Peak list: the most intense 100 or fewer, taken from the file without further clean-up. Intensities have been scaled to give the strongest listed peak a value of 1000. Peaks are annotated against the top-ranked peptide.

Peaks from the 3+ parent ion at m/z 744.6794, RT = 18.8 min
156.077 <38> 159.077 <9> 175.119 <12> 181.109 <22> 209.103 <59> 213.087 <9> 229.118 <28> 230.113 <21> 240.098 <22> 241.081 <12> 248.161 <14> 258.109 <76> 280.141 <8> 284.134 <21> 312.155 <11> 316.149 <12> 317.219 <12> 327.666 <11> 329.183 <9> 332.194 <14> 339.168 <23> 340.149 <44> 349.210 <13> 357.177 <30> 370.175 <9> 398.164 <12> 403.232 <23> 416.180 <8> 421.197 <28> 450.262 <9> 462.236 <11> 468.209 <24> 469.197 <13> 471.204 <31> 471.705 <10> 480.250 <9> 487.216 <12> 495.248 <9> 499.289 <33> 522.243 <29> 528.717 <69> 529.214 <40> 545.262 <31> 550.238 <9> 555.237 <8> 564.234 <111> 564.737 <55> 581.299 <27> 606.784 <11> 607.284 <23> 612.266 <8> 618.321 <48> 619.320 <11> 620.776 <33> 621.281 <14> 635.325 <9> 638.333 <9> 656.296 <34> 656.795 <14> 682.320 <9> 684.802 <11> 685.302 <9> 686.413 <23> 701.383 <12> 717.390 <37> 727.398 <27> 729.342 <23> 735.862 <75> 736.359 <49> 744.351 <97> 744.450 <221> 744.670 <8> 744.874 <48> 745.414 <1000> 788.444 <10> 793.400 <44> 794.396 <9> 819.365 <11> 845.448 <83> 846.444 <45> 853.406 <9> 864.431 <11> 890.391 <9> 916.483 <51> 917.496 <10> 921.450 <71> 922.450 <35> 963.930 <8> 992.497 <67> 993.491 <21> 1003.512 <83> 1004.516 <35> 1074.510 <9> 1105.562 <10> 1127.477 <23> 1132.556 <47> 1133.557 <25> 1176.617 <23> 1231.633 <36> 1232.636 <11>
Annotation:
mz,ion
156.077,y1
284.134,y3
421.197,y4
522.243,y5
635.325,y6
793.400,y8
864.431,y9
921.450,y10
992.497,y11
1105.562,y12
1176.617,y13
209.103,b2
280.141,b3
545.262,b5
682.320,b6
370.175,b7 2+
471.204,b9 2+
528.717,b10 2+
1127.477,b11
564.234,b11 2+
620.776,b12 2+
656.296,b13 2+
684.802,b14 2+
555.237,b11-H2O 2+
612.266,b12-NH3 2+
181.109,a2
159.077,GT internal
230.113,AGT internal
471.705,b9 2+ M+1
529.214,b10 2+ M+1
564.737,b11 2+ M+1
621.281,b12 2+ M+1
656.795,b13 2+ M+1
685.302,b14 2+ M+1
794.396,y8 M+1
922.450,y10 M+1
Leading candidate: HAAHQHGSDDALAGAGTLTHGAH (confident)
Formula: C92H138N34O32; Monoisotopic mass: 2231.0216 Da; Cleavages seen: 17 of 22; Protein: Oxidoredutase membrane subunit, NrfD family (MXAN_6080, Q1CZF8); Location: 457-479; Organism: Myxococcus xanthus; Neutral mass: 2231.016 Da; Residues the ladder does not order: H1-A2, H4-Q5, S8-D9, G16-T17, G21-A22

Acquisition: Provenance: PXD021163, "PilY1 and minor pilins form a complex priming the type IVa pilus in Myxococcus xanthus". The sample was sourced from Myxococcus xanthus DK 1622. Sample details: strain: DK1622 derivative. Protease for the digest: trypsin. Tandem mass spectra were obtained on Q Exactive.